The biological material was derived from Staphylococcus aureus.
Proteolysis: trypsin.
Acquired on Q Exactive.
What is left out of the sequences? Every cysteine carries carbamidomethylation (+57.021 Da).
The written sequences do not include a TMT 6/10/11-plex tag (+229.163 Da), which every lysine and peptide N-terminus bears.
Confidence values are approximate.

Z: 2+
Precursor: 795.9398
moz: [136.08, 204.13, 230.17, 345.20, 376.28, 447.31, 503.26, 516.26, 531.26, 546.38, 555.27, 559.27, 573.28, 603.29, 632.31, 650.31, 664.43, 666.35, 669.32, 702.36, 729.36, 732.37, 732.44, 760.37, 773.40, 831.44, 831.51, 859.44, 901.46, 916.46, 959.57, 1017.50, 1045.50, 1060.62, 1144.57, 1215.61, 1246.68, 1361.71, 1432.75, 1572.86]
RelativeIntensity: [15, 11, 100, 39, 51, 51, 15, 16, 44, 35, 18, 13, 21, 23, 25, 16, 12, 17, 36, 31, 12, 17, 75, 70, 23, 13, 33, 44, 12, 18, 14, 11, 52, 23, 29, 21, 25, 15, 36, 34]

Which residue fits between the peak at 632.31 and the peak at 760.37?
A gap of 128.06 fits glutamine (Q), residue mass 128.06.

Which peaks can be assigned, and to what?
[(376.28, "y1"), (447.31, "y2"), (546.38, "y3"), (732.44, "y5"), (831.51, "y6"), (959.57, "y7"), (1060.62, "y8"), (1246.68, "y10"), (345.20, "b1"), (531.26, "b3"), (632.31, "b4"), (760.37, "b5"), (859.44, "b6"), (916.46, "b7"), (1045.50, "b8"), (1144.57, "b9"), (1215.61, "b10"), (503.26, "a3"), (732.37, "a5"), (831.44, "a6"), (1017.50, "a8"), (230.17, "cleaved tag")]

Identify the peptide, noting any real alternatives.
N[Deamidated]GETQVGEVAK (near certain)

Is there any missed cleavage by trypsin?
No site was missed.

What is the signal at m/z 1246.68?
The peak at m/z 1246.68 belongs to y10, i.e. the last 10 residues (GETQVGEVAK), charge 1+.

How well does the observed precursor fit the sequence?
The calculated m/z comes out at 795.9406, for an error of -1.0 ppm.

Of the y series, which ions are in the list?
y1, y2, y3, y5, y6, y7, y8 and y10.